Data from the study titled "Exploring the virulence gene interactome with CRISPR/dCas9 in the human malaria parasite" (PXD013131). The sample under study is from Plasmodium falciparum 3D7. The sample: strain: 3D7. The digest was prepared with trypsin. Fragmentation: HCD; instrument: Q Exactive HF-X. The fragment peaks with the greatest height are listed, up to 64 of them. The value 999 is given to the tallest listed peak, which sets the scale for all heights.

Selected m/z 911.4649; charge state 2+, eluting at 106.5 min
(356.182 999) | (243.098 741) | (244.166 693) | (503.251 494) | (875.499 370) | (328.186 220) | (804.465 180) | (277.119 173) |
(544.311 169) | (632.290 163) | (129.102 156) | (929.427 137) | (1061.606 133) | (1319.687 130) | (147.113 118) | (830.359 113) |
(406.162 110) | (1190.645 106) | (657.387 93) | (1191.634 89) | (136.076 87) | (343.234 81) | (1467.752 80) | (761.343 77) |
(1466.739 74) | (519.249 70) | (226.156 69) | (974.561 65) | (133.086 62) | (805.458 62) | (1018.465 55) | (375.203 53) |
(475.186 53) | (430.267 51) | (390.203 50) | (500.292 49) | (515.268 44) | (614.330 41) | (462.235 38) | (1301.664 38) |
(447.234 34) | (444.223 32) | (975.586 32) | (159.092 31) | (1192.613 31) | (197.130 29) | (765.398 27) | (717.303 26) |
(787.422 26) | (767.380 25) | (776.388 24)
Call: [Acetyl]-AELFEESVAFINSVPK
Match confidence: near certain, 99%
Molecular formula: C84H128N18O27; Precursor mass error: -2.4 ppm; Intensity explained: 89%; Backbone bonds with an ion: 14 of 15; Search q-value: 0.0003; Protein match: Acyl-CoA binding protein, isoform 1, ACBP1 (PF3D7_1001100.1, Q8IK25); Protein positions: 2-17; Neutral mass: 1820.915 Da
Peak identities: 129.102 (y1-H2O) | 147.113 (y1) | 197.130 (internal VP) | 226.156 (y2-H2O) | 243.098 (b2) | 244.166 (y2) | 277.119 (internal FE) | 328.186 (a3) | 343.234 (y3) | 356.182 (b3) | 375.203 (internal FIN) | 390.203 (internal ELF) | 406.162 (internal FEE) | 430.267 (y4) | 462.235 (internal FINS) | 503.251 (b4) | 519.249 (internal ELFE) | 544.311 (y5) | 632.290 (b5) | 657.387 (y6) | 761.343 (b6) | 804.465 (y7) | 830.359 (b7-H2O) | 875.499 (y8) | 929.427 (b8-H2O) | 974.561 (y9) | 1018.465 (b9) | 1061.606 (y10) | 1190.645 (y11) | 1301.664 (y12-H2O) | 1319.687 (y12) | 1466.739 (y13) | 1467.752 (y13 iso1)